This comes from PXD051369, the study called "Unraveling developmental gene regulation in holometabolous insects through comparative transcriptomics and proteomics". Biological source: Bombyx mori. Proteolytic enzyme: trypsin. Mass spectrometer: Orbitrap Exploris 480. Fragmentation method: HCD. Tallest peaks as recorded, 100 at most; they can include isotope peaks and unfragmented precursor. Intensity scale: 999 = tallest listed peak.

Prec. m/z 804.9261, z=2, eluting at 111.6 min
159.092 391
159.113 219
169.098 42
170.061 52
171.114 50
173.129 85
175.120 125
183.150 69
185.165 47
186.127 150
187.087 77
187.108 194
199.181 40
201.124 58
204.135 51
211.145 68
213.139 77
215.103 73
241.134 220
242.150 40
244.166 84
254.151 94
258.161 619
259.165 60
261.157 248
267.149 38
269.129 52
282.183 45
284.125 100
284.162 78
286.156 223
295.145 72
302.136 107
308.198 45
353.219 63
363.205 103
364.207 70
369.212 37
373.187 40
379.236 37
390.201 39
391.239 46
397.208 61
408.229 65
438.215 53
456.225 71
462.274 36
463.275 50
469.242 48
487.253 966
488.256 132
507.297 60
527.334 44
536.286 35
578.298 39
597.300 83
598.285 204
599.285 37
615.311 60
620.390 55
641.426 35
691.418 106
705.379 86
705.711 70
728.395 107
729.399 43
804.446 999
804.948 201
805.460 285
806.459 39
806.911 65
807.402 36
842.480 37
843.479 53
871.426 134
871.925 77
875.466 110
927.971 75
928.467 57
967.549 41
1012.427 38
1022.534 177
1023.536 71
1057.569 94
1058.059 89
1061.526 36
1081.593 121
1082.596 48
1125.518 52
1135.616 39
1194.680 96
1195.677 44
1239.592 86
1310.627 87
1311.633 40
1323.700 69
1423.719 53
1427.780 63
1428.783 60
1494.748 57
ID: WVSTIFFLQPEGK(+57.02) (prob. 75%)
Fragment ions:
204.135 y1 +K(+57.02)
261.157 y2 +G
390.201 y3 +E
487.253 y4 +P
615.311 y5 +Q
728.395 y6 +L
875.466 y7 +F
1022.534 y8 +F
1135.616 y9 +I
1323.700 y11 +ST
286.156 b2 +WV
373.187 b3 +S
187.108 y1-NH3
469.242 y4-H2O
597.300 y5-H2O
598.285 y5-NH3
456.225 b4-H2O
258.161 a2
242.150 internal-LQ
267.149 internal-FF-CO
284.125 internal-PEG
295.145 internal-FF
408.229 internal-IFF
536.286 internal-FFLQ
159.092 immonium W
259.165 a2 isotope
488.256 y4 isotope
599.285 y5-NH3 isotope
729.399 y6 isotope
1023.536 y8 isotope